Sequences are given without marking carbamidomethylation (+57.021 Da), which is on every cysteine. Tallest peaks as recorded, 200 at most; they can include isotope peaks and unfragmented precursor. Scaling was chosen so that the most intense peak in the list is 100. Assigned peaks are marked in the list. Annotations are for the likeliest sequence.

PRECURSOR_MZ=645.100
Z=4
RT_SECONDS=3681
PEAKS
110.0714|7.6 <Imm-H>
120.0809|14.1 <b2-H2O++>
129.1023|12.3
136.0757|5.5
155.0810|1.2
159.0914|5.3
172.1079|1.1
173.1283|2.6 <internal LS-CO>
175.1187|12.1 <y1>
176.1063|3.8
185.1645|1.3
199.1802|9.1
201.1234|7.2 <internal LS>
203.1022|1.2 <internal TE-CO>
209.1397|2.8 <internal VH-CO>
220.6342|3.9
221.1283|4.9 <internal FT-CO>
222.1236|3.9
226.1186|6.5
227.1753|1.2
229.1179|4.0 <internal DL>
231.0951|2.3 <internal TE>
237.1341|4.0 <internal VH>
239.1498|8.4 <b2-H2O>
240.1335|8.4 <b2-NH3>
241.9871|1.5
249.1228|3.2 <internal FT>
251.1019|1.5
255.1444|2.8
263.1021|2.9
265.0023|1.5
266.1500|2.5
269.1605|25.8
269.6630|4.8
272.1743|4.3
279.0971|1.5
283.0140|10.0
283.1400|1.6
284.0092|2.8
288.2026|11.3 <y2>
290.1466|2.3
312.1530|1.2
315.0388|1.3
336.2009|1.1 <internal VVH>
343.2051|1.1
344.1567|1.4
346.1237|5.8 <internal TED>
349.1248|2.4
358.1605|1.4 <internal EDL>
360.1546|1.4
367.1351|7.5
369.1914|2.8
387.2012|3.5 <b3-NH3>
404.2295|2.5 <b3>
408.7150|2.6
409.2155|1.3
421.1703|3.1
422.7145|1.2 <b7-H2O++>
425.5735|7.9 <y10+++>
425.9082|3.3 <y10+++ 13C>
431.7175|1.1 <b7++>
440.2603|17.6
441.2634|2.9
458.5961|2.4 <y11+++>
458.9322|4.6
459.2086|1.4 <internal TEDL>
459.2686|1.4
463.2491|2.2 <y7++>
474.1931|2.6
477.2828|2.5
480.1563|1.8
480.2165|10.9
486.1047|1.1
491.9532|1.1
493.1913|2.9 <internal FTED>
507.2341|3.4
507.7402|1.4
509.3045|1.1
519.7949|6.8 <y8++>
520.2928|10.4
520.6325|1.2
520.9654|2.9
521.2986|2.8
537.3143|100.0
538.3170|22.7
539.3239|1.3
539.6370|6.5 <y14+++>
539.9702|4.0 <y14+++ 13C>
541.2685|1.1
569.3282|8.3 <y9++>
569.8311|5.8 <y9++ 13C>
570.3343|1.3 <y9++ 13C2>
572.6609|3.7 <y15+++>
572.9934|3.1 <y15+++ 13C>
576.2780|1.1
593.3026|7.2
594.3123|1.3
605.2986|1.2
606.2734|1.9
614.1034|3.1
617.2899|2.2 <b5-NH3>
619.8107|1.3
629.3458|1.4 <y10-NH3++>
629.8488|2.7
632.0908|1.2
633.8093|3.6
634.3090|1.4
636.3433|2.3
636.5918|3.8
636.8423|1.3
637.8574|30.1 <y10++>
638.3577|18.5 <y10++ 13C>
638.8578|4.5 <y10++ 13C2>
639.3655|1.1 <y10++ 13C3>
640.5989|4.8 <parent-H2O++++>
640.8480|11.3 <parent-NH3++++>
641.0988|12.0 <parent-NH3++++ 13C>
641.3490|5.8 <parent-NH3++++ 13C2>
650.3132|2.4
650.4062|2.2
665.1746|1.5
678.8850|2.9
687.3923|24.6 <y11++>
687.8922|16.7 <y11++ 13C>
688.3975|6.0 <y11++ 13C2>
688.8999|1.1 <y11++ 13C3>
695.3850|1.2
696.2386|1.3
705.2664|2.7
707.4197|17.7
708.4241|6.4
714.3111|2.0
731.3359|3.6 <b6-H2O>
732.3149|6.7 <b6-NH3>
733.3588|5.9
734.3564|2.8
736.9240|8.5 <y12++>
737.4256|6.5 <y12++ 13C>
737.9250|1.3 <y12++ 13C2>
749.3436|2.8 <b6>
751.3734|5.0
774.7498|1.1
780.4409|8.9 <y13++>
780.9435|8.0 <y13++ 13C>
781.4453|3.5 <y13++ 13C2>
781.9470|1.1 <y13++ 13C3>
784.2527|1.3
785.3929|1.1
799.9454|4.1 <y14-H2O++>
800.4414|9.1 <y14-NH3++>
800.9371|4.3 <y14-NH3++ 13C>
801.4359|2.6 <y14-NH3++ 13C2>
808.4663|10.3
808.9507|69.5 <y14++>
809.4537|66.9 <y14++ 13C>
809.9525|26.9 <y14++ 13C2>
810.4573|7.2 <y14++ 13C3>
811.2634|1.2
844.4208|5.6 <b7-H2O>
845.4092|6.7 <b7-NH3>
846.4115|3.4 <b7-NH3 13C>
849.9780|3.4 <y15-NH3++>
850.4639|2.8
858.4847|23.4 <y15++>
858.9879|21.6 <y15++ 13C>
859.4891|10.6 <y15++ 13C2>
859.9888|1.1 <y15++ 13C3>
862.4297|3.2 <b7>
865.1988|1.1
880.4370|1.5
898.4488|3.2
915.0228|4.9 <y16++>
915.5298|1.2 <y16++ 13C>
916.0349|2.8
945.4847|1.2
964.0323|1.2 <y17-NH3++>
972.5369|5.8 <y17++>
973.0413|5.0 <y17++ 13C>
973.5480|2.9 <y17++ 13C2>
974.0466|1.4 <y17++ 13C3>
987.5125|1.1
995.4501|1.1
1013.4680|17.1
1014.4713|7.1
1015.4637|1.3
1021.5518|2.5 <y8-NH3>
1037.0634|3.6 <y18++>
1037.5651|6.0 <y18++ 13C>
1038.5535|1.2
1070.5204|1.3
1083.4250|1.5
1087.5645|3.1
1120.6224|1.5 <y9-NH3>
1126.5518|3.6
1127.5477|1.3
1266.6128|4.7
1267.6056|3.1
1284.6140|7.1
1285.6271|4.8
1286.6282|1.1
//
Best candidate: QKFTEDLVGSVVHVLSHRQELR 0.99
Modifications: none; Formula: C113H185N35O34; Theoretical neutral mass: 2576.3823 Da; Bonds covered: 15 of 21; Order taken from the database: Q1-F3, S16-E20

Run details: The material is from Homo sapiens. Acquired with HCD fragmentation.